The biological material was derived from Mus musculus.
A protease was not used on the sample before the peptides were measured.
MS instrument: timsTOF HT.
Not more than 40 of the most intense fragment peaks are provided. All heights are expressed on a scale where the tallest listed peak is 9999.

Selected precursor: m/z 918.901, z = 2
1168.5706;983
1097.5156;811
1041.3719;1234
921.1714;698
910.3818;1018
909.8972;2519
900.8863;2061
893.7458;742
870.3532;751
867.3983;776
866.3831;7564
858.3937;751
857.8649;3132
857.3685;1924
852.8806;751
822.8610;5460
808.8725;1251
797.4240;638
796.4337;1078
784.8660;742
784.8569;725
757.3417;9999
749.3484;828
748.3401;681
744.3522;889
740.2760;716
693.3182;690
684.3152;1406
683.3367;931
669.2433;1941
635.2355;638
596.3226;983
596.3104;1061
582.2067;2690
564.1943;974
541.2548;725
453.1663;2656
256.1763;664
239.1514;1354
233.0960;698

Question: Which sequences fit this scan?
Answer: {"VRPQDSIGDEASEEMSS": 0.99}

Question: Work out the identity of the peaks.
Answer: 239.1514 b2-NH3, 256.1763 b2, 453.1663 y4, 564.1943 y5-H2O, 582.2067 y5, 596.3104 b5, 669.2433 y6, 683.3367 b6, 684.3152 b13-NH3++, 740.2760 y7, 748.3401 b14-H2O++, 757.3417 b14++, 796.4337 b7, 822.8610 b15++, 857.3685 b16-H2O++, 857.8649 b16-NH3++, 866.3831 b16++, 909.8972 precursor-H2O++, 910.3818 precursor-NH3++, 1041.3719 y10, 1097.5156 b10, 1168.5706 b11